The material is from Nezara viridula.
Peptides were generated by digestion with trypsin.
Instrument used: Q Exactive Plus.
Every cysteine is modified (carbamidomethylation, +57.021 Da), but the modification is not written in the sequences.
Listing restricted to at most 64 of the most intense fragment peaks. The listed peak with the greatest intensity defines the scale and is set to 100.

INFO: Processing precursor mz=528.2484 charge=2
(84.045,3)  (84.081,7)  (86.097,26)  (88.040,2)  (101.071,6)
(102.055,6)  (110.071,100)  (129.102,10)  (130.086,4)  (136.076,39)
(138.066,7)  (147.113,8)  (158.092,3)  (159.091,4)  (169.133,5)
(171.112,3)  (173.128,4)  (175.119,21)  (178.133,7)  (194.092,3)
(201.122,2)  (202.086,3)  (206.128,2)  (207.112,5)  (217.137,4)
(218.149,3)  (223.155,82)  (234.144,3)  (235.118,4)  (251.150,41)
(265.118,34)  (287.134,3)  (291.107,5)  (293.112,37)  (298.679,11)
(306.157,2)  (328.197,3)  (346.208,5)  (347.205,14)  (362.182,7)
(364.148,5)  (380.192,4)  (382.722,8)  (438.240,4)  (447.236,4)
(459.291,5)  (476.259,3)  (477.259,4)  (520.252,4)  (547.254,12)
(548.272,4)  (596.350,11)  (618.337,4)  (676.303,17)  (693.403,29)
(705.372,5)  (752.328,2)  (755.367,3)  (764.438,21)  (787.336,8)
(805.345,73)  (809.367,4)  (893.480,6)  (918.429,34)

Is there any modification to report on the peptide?
None to report.

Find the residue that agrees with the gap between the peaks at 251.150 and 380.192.
A gap of 129.042 fits glutamate (E), residue mass 129.043.

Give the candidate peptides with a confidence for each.
HIEEGWER - high

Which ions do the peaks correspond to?
84.045 (imm. E-H2O), 86.097 (imm. L/I), 102.055 (imm. E), 110.071 (imm. H), 158.092 (y1-NH3), 159.091 (imm. W), 175.119 (y1), 223.155 (a2), 251.150 (b2), 287.134 (y2-NH3), 362.182 (b3-H2O), 380.192 (b3), 676.303 (y5), 752.328 (b6), 787.336 (y6-H2O), 805.345 (y6), 918.429 (y7)
Another precursor seems to contribute: YEAPHLQAK (2+, m/z 528.78): 147.113 (y1), 218.149 (y2), 293.112 (b2), 346.208 (y3), 364.148 (b3), 459.291 (y4), 596.350 (y5), 693.403 (y6), 764.438 (y7), 893.480 (y8)